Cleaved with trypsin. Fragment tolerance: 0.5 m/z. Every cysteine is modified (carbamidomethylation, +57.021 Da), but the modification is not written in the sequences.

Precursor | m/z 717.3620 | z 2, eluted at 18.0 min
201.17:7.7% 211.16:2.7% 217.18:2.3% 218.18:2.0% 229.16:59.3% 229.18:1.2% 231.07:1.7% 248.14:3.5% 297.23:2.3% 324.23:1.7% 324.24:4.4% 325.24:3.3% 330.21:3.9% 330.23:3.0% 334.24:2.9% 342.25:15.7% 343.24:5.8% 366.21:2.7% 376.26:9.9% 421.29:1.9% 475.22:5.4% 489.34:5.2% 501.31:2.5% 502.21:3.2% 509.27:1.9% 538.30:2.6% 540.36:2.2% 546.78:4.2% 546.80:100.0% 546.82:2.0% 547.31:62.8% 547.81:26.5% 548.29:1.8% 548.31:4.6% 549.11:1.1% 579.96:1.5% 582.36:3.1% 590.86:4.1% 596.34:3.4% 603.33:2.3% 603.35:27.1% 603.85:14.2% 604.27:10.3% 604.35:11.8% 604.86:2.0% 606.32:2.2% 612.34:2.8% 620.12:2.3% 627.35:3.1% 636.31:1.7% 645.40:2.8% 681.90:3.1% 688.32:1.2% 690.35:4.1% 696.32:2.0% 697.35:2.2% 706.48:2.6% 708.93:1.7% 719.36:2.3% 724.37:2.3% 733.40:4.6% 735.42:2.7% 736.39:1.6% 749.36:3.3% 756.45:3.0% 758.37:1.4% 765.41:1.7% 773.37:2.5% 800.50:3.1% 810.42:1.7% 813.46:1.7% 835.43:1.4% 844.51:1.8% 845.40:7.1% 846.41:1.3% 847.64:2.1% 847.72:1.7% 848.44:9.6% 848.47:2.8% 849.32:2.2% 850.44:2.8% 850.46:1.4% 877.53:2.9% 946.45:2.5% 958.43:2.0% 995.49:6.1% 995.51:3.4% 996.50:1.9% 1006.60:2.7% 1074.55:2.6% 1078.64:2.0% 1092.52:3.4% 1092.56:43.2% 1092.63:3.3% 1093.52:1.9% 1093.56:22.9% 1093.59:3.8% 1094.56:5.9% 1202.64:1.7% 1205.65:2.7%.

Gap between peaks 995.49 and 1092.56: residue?
The interval measures 97.07 and matches proline (P), residue mass 97.05.

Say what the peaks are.
a2 (201.17), b2-H2O (211.16), b2 (229.16), y2 (248.14), b3-H2O (324.24), b3 (342.25), y3 (376.26), y4 (489.34), y9^2 (546.80), y10^2 (603.35), y6 (733.40), y7 (848.44), y8 (995.49), y9-H2O (1074.55), y9 (1092.56), y10 (1205.65)

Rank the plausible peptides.
  EVIPFDDELQTK, 98%

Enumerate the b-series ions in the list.
b2 and b3.